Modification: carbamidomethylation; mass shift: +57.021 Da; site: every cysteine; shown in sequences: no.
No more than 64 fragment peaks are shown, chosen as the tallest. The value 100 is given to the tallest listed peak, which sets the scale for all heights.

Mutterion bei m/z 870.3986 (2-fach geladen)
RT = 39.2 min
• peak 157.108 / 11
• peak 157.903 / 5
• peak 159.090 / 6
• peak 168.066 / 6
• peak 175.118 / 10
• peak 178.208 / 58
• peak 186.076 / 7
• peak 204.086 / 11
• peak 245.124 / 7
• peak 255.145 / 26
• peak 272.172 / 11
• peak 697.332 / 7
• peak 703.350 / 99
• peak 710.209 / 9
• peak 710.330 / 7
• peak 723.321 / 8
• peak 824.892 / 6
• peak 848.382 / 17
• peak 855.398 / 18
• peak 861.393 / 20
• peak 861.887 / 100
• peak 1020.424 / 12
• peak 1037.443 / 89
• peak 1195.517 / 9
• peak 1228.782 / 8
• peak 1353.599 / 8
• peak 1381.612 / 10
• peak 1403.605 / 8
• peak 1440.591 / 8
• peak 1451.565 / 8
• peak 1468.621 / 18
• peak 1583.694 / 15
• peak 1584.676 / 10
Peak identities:
861.89 precursor-NH3²⁺
703.35 y6
1037.44 b9
255.15 y2-NH3
861.39 precursor-H2O²⁺
1468.62 b13
1583.69 y14
1020.42 b9-NH3
272.17 y2
157.11 y1-H2O
175.12 y1
1381.61 b12
1195.52 b11
1353.60 a12
723.32 b6
159.09 W immonium
Candidate: RFSATCQADGTWSPR, probability 99%
Precursor error: -1.1 ppm | Share of listed intensity explained: 70% | Backbone bonds with an ion: 7 of 14 | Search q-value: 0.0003 | Order taken from the database: F2-C6, Q7-D9, G10-T11

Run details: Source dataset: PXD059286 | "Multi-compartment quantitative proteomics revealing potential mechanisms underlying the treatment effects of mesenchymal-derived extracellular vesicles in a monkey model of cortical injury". Species: Macaca mulatta. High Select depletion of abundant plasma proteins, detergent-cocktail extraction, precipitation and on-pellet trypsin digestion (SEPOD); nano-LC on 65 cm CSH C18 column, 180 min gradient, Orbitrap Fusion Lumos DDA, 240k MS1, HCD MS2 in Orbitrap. Conditions of this sample: material: depleted plasma; health: cortical injury of primary motor cortex; time: 14 days after injury (before second infusion). The peptides result from digestion with trypsin. Instrument: Orbitrap Fusion Lumos (fragmentation by HCD).